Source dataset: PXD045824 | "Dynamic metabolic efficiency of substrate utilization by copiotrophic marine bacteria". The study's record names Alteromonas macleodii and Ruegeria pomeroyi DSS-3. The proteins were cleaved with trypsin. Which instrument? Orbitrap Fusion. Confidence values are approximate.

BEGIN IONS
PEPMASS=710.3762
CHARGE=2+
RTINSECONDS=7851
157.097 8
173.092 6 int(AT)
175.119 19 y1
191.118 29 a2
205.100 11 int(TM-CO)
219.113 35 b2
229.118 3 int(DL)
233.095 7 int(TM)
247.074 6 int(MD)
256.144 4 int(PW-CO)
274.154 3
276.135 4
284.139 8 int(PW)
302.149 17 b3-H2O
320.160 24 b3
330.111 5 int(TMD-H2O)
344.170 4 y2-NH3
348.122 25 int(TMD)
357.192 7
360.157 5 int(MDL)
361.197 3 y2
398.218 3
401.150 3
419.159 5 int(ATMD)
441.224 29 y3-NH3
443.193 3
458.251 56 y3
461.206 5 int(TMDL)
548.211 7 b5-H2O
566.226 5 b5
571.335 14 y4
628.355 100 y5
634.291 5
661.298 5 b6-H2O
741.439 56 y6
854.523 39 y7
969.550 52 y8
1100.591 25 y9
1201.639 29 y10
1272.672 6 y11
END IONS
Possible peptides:
#1 FATMDLIGLPWR - confident
Modifications: none | Calculated mass: 1418.7380 Da | Intensity explained: 95% | Bond coverage: 11 of 11 | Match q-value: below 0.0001 | From protein: Proline--tRNA ligase (proS, Q5LUD3) | Measured neutral mass: 1418.738 Da | Order taken from the database: none